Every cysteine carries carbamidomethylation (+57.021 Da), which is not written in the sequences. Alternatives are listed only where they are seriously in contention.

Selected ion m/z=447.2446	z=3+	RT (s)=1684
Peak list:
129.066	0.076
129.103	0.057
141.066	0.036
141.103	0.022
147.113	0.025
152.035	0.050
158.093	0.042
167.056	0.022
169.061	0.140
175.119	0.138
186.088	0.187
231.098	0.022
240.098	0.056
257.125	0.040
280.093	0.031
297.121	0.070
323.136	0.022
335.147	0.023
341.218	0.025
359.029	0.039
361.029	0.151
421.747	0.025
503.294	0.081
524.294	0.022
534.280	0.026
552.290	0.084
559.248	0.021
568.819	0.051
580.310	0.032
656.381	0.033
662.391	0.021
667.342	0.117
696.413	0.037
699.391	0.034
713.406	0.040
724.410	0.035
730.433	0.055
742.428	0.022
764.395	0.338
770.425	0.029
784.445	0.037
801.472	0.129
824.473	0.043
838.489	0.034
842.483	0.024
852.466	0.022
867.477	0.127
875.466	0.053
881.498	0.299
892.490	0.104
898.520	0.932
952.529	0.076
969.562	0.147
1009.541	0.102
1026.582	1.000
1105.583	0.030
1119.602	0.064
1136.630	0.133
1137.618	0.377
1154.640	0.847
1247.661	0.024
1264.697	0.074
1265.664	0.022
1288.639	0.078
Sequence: GQQGAPVGRGTGVR (90%)
PTMs: none; Molecular formula: C54H94N22O18; Theoretical neutral mass: 1338.7116 Da; Precursor error: +0.2 ppm; Share of listed intensity explained: 67%; Order not fixed by the main ion series: G1-Q2, V7-V13
Labelled peaks: 129.07 (int. GA), 158.09 (a2), 169.06 (b2-NH3), 175.12 (y1), 186.09 (b2), 257.13 (int. QQ), 297.12 (b3-NH3), 568.82 (y12-H2O²⁺), 784.45 (y8-NH3), 801.47 (y8), 881.50 (y9-NH3), 898.52 (y9), 952.53 (y10-NH3), 969.56 (y10), 1026.58 (y11), 1136.63 (y12-H2O), 1137.62 (y12-NH3), 1154.64 (y12), 1264.70 (y13-H2O), 1265.66 (y13-NH3)

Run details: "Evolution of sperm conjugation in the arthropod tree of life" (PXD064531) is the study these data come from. Recorded for this sample: organism: Cuerna striata; material: spermatostyles (pooled from several males); extract: SDS-PAGE gel slice, in-gel tryptic digest; fraction: gel slice 2. Digest: trypsin. MS/MS acquired on Orbitrap Fusion Lumos.